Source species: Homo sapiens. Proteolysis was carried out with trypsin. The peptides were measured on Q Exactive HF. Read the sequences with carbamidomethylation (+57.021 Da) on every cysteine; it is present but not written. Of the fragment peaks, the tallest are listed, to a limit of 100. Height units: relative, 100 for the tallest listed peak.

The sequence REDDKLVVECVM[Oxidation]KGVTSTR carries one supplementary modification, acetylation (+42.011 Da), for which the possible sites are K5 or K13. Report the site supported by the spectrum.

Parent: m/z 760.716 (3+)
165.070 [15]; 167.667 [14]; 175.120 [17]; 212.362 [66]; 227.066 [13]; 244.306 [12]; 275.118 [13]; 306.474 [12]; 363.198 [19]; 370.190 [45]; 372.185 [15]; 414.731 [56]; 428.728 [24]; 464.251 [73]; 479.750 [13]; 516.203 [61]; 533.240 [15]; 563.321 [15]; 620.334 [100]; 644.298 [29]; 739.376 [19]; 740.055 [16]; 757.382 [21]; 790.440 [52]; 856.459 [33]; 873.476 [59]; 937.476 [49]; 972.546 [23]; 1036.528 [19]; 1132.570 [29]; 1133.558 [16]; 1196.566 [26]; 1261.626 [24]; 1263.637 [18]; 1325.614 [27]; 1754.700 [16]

It is K13, and not K5, that fits b5 at 644.298, y7 at 790.440 and y8 at 937.476. K13 bears the modification, and the peptide is REDDKLVVECVM[Oxidation]K[Acetyl]GVTSTR.

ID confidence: confident
Assignments: 175.120: y1, 363.198: y3, 620.334: y6, 790.440: y7, 937.476: y8, 1196.566: y10, 1325.614: y11, 516.203: b4, 644.298: b5, 757.382: b6, 428.728: b7^2, 873.476: y8-CH4SO, 972.546: y9-CH4SO, 1132.570: y10-CH4SO, 739.376: b6-H2O, 370.190: b6-H2O^2